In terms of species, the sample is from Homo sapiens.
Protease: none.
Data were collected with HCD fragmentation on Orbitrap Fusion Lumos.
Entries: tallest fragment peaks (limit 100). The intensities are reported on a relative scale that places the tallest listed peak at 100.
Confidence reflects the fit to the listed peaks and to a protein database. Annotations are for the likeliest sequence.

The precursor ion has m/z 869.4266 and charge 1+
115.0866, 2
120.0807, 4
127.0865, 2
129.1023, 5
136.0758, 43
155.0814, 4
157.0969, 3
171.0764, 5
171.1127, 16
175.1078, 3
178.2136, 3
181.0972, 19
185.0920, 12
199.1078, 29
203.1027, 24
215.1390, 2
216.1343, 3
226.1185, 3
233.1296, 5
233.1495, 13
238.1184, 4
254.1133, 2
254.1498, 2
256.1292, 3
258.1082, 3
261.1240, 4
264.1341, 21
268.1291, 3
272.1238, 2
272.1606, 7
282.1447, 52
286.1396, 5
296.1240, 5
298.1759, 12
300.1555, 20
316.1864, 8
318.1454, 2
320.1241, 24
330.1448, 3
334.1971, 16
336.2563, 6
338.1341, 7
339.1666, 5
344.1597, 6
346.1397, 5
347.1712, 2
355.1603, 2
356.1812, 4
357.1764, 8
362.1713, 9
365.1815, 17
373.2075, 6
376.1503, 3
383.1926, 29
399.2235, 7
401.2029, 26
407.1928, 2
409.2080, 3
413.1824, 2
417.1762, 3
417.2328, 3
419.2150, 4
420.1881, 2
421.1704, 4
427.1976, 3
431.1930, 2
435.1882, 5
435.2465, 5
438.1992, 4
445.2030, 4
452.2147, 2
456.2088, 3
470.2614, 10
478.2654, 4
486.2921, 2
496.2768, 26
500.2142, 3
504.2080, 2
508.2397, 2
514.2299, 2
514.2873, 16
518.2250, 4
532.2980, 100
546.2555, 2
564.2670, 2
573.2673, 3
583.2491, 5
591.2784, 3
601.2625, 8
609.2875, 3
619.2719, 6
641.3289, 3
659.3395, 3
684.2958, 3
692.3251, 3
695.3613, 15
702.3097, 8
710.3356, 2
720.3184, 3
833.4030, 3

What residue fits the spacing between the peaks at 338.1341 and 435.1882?
Observed difference: 97.0541. Matching residue: proline (P). Residue mass: 97.0528.

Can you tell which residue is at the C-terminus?
Leucine or isoleucine, symbol L/I.

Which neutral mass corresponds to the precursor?
It is 868.419 Da, since (m/z − 1.00728) × 1 gives that value.

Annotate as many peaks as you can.
immonium Y 136.0758 | y2-18 215.1390 | y2 233.1495 | int. PTT-18 282.1447 | int. PTT 300.1555 | y3-18 316.1864 | y3 334.1971 | b3 338.1341 | int. YPT-18 344.1597 | int. YPT 362.1713 | int. PTTT 401.2029 | a4 407.1928 | b4-18 417.1762 | y4-18 417.2328 | b4 435.1882 | y4 435.2465 | y5-18 514.2873 | b5-18 518.2250 | y5 532.2980 | b6-18 619.2719 | y6 695.3613 | b7-18 720.3184

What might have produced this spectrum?
- SSYPTTTI: 0.99

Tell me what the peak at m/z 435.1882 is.
m/z 435.1882 is labelled b4, which refers to the first 4 residues (SSYP), charge 1+.

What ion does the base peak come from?
Peak at m/z 532.2980, assigned y5: the last 5 residues (PTTTI), charge 1+.

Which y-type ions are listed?
y2, y3, y4, y5 and y6.

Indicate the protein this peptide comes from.
Transcription factor JunB (JUNB, P17275), residues 206 to 213.